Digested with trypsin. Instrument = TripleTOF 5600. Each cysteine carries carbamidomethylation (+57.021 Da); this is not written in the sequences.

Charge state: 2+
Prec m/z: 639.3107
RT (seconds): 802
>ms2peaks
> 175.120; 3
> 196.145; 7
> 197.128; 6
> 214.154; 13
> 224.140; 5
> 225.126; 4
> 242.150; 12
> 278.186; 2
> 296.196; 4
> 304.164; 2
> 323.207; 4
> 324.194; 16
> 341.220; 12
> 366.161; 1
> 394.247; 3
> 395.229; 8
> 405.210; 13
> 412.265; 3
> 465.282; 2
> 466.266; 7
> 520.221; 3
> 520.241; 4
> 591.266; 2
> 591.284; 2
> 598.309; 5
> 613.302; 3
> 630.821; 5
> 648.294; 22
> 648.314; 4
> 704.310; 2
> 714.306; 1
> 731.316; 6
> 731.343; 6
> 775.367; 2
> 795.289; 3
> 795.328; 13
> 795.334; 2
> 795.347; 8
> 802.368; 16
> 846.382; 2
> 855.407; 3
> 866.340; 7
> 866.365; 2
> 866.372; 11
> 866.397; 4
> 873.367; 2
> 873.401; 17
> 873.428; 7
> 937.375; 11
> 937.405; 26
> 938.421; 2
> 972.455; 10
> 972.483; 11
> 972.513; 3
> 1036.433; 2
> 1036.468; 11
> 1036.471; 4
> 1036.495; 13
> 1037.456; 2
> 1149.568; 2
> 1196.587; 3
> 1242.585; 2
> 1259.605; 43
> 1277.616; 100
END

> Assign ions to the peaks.
175.12 y1 +R, 304.16 y2 +E, 405.21 y3 +T, 520.24 y4 +D, 591.27 y5 +A, 648.29 y6 +G, 795.33 y7 +M[+15.9949], 866.37 y8 +A, 937.41 y9 +A, 1036.47 y10 +V, 1149.57 y11 +L, 242.15 b2 +QL, 341.22 b3 +V, 412.27 b4 +A, 873.40 b9, 731.34 y7-64, 802.37 y8-64, 972.48 y10-64, 224.14 b2-18, 225.13 b2-17, 323.21 b3-18, 324.19 b3-17, 394.25 b4-18, 395.23 b4-17, 465.28 b5-18, 466.27 b5-17, 613.30 b6-17, 855.41 b9-18, 214.15 a2, 1277.62 p, 938.42 y9 isotope

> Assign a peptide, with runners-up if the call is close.
QLVAAM[+15.9949]GADTER - 99%

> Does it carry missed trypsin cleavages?
None.

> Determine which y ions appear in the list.
y1, y2, y3, y4, y5, y6, y7, y8, y9, y10 and y11.

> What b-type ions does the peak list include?
b2, b3, b4 and b9.

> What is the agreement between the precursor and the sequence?
By calculation the m/z is 639.3114, which means an error of -1.0 ppm.